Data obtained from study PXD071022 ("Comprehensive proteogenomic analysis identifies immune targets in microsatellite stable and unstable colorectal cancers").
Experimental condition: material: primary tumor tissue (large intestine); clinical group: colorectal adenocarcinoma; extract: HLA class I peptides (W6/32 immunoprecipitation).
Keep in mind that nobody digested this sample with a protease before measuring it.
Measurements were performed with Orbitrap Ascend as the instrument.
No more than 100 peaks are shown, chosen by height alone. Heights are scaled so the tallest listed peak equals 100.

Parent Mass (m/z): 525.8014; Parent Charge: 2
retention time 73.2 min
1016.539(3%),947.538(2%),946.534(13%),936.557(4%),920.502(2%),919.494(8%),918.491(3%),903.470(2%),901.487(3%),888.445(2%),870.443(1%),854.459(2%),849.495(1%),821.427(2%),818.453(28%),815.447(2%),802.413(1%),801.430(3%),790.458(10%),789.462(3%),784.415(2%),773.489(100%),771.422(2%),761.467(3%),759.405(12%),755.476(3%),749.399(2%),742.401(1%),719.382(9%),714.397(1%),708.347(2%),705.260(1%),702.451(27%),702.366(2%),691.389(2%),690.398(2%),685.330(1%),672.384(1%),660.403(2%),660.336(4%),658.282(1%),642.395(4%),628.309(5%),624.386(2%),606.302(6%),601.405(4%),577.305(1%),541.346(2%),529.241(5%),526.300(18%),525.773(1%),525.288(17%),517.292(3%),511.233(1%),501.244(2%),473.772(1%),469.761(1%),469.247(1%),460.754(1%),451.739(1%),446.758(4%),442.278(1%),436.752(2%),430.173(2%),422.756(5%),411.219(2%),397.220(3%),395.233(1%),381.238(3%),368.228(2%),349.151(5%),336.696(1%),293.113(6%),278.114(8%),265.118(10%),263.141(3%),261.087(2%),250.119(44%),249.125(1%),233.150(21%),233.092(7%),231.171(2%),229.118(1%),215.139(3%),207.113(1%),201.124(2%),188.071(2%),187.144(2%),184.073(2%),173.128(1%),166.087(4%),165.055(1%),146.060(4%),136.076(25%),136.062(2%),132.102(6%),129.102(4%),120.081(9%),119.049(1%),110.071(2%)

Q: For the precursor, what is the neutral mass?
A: 1049.588 Da, obtained as 2 × (m/z − 1.00728).

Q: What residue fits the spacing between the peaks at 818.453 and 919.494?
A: A residue mass of 101.048, that of threonine (T), matches the observed gap of 101.041.

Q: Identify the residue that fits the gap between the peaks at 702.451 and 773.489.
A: The difference is 71.038, which corresponds to alanine (A), residue mass 71.037.

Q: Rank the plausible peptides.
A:
- NYATRIVTL (prob. 99%)

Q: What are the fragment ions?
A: 132.10 = y_1, 136.08 = imm Y, 173.13 = internal VT-CO, 201.12 = internal VT, 215.14 = y_2-H2O, 233.15 = y_2, 250.12 = a_2, 261.09 = b_2-NH3, 278.11 = b_2, 349.15 = b_3, 442.28 = internal ATRI, 451.74 = b_8-NH3++, 517.29 = prec-NH3++, 601.41 = y_5, 606.30 = b_5, 691.39 = a_6, 702.45 = y_6, 719.38 = b_6, 755.48 = y_7-H2O, 773.49 = y_7, 790.46 = a_7, 801.43 = b_7-NH3, 818.45 = b_7, 901.49 = b_8-H2O, 919.49 = b_8, 920.50 = b_8 isotope, 936.56 = y_8

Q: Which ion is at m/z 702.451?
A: The peak at m/z 702.451 is assigned to y_6, which represents the last 6 residues (TRIVTL), charge 1+.